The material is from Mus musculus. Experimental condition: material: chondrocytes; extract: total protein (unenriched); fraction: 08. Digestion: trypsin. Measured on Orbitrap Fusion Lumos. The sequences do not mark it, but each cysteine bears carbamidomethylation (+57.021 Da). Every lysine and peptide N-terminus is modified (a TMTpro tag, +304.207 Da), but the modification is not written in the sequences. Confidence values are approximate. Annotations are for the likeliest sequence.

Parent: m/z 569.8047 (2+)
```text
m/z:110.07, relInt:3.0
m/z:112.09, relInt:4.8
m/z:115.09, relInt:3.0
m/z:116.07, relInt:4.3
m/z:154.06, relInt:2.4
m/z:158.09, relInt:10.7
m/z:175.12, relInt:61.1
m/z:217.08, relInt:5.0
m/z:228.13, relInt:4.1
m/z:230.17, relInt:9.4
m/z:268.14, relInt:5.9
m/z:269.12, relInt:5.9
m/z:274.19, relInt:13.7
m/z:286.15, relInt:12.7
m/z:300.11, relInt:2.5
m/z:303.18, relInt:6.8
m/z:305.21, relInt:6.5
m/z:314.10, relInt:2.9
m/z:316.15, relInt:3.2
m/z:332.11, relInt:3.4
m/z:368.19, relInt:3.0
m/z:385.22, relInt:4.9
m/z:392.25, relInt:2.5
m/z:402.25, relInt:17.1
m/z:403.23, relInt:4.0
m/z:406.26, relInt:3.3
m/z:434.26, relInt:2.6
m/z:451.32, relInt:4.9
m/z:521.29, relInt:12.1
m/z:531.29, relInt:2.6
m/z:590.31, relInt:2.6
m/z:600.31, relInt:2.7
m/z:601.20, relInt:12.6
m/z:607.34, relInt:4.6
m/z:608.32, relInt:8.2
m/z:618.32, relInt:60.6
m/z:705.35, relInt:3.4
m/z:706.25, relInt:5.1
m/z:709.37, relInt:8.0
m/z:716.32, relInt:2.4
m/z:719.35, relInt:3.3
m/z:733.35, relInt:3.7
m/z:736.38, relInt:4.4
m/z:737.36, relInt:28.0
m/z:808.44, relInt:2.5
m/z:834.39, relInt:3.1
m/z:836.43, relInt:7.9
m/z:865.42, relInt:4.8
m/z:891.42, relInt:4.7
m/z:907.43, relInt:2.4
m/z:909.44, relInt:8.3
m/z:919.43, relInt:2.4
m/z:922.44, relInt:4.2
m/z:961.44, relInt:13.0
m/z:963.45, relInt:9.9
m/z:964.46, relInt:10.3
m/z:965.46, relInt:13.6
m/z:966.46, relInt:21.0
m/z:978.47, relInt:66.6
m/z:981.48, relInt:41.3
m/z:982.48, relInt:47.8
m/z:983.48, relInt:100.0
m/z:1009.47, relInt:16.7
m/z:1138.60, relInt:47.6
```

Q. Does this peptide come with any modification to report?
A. None.

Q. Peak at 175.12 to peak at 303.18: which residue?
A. Peak-to-peak difference 128.06; matches glutamine (Q), residue mass 128.06.

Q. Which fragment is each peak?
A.
imm R-NH3	112.09
y1-NH3	158.09
y1	175.12
y2-NH3	286.15
y2	303.18
intact tag	305.21
int(DSE-H2O)	314.10
int(SEV)	316.15
int(DSE)	332.11
y3-NH3	385.22
y3	402.25
b1	406.26
b2	521.29
y4	531.29
b3-H2O	590.31
y5-H2O	600.31
b3	608.32
y5	618.32
a4	709.37
y6-NH3	716.32
b4-H2O	719.35
y6	733.35
b4	737.36
a5	808.44
b5	836.43
parent	1138.60

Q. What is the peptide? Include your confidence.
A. TDSEVQR (very strong)

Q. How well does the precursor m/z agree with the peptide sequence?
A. The calculated value is m/z 569.8048, and the resulting error is -0.2 ppm.